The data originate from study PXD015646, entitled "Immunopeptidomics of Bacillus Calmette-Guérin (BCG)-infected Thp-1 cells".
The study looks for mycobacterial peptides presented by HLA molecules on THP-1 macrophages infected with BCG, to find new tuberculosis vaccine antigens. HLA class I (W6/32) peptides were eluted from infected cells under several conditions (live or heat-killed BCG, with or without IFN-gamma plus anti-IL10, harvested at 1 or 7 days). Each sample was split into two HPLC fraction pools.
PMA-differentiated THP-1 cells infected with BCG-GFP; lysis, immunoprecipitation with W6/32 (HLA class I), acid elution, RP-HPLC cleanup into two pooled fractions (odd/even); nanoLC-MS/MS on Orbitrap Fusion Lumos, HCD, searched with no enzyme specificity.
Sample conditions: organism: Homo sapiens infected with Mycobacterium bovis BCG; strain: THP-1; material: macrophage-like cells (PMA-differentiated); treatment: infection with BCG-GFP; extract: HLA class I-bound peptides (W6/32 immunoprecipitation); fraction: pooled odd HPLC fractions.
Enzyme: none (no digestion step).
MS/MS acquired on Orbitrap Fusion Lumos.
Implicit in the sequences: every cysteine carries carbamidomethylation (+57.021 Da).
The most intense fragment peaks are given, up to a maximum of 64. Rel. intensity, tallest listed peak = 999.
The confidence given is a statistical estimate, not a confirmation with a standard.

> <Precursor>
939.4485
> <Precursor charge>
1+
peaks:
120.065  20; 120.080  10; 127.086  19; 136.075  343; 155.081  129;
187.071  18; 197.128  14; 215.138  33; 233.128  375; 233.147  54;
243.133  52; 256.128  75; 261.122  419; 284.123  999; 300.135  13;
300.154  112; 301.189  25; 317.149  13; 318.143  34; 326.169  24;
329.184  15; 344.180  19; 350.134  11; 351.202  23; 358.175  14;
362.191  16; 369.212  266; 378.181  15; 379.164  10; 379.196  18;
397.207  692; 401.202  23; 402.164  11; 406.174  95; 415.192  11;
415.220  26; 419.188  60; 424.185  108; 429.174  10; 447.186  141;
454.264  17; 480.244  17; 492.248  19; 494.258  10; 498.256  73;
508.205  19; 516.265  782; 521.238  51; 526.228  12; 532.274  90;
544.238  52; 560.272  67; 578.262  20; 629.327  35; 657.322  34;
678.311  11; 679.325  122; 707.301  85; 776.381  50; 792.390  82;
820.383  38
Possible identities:
1) YPYPGELT	high, 99%
Mods: none; Elemental formula: C45H62N8O14; Share of listed intensity explained: 83%; Precursor neutral mass: 938.441 Da; Order not shown by the fragments: none
Peak identities: 120.065 (y1), 127.086 (int PG-28), 136.075 (Imm-Y), 155.081 (int PG), 187.071 (int GE), 215.138 (y2-18), 233.128 (a2), 233.147 (y2), 243.133 (int EL), 261.122 (b2), 284.123 (int PGE), 300.154 (int GEL), 318.143 (int YPG), 344.180 (y3-18), 358.175 (int PYP), 362.191 (y3), 397.207 (int PGEL), 401.202 (y4-18), 424.185 (b3), 447.186 (int YPGE), 498.256 (y5-18), 516.265 (y5), 521.238 (b4), 544.238 (int PYPGE), 578.262 (b5), 657.322 (int PYPGEL), 679.325 (y6), 707.301 (b6), 776.381 (y7), 792.390 (a7), 820.383 (b7)